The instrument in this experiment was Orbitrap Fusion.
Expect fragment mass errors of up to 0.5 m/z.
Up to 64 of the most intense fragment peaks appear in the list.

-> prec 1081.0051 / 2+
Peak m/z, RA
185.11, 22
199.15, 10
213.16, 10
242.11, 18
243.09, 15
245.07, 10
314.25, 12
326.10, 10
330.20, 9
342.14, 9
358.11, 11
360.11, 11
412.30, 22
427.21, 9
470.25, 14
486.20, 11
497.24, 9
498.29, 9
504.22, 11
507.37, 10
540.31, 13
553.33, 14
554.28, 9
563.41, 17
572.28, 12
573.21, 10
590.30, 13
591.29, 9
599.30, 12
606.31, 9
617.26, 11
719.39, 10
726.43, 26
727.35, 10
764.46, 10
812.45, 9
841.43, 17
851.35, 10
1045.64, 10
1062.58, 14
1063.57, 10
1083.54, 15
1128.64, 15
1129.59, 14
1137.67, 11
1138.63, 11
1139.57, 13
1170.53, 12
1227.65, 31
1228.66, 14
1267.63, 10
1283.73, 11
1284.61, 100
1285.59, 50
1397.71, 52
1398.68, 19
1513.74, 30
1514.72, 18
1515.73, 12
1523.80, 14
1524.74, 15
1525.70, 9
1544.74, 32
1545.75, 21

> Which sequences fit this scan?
{"GSDDELFLGGSNQDSVQGLGR[+10.0083]": 0.99}

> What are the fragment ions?
y13+ 1284.61, y14+ 1397.71, y13+ 13C 1285.59, y15+ 1544.74, y12+ 1227.65, y7+ 726.43, y1+ 185.11, y4+ 412.30, y15+ 13C 1545.75, y14+ 13C 1398.68, y2+ or b3-H2O+ 242.11, y8+ 841.43, y10+ 1083.54, y12+ 13C 1228.66, y5+ 540.31, b6-H2O+ 599.30, y11+ 1170.53, b5-H2O+ 486.20, b5+ 504.22, b6+ 617.26, y13-NH3+ 1267.63, y7+ 13C 727.35

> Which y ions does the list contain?
y1, y4, y5, y7, y8, y10, y11, y12, y13, y14 and y15.